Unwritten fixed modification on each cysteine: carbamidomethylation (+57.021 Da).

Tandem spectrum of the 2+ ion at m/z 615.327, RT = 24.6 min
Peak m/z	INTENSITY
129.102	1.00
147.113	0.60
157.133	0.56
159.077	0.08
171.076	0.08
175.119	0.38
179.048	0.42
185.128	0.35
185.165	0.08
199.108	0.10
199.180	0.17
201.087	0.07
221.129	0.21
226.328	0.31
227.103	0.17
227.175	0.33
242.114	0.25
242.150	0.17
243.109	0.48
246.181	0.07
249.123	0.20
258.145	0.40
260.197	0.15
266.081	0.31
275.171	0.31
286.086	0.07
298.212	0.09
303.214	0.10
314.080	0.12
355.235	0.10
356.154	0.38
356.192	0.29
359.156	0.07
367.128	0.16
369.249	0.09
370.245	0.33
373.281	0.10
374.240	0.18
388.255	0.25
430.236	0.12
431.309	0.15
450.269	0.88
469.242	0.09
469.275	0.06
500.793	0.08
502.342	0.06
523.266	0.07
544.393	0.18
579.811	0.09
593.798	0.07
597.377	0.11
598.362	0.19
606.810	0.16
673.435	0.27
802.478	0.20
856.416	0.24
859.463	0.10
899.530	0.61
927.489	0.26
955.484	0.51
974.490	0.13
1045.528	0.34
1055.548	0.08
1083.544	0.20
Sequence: ALADEREAVQK [0.99]
Share of listed intensity explained: 39%
Bond coverage: 7 of 10
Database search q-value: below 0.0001
Order taken from the database: E5-A8
Peak assignments: {"129.102": "y1-H2O", "147.113": "y1", "157.133": "a2", "185.128": "b2", "258.145": "y2-NH3", "275.171": "y2", "374.240": "y3", "430.236": "y7++", "469.242": "b9-H2O++", "523.266": "y9++", "579.811": "y10++", "606.810": "parent-NH3++", "856.416": "b8", "859.463": "y7", "927.489": "a9", "955.484": "b9", "974.490": "y8", "1045.528": "y9", "1055.548": "a10", "1083.544": "b10"}

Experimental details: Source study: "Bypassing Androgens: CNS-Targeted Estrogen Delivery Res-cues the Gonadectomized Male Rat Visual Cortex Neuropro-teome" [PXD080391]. The sample under study is from Rattus norvegicus. Sample details: strain: Brown Norway; material: visual cortex; treatment: orchiectomy. Peptides were generated by digestion with trypsin. Acquisition instrument: Orbitrap Exploris 480.